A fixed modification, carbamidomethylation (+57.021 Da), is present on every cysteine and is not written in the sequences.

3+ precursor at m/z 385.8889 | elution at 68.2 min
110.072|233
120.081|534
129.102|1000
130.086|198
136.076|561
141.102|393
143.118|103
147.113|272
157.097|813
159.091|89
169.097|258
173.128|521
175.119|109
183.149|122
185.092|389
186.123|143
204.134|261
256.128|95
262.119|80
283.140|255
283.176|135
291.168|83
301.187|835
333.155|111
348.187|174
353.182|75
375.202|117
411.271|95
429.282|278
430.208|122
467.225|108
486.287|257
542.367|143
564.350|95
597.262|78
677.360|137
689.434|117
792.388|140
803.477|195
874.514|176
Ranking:
  PSPANFIKPGK, probability 0.99
Modified residues: none
Formula: C54H86N14O14
Calculated monoisotopic mass: 1154.6448 Da
Share of listed intensity explained: 76%
Cleavages seen: 9 of 10
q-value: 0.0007
Protein: Glutathione hydrolase 1 proenzyme (Ggt1, Q60928)
Taxon: Mus musculus
Precursor neutral mass: 1154.645 Da
Cleavage: one end was not made by the enzyme
Order taken from the database: P1-S2
Interpreted peaks:
129.10 y1-18
301.19 y3
157.10 a2
120.08 imm(F)
141.10 PA-28 internal
185.09 b2
429.28 y4
147.11 y1
204.13 y2
169.10 PA internal
486.29 y9^2+
283.14 PAN internal
130.09 y1-17
803.48 y7
874.51 y8
186.12 y2-18
542.37 y5
283.18 y3-18
430.21 PANF internal
375.20 NFI internal
689.43 y6
333.16 ANF internal
467.23 b5
411.27 y4-18
256.13 SPA internal
262.12 NF internal
597.26 b6-17
353.18 b4

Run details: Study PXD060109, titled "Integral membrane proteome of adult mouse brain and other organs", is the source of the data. The sample under study is from Mus musculus. Recorded for this sample: genotype: wild type; material: kidney; extract: integral membrane fraction (carbonate-extracted); time: adult. The digesting enzyme was trypsin.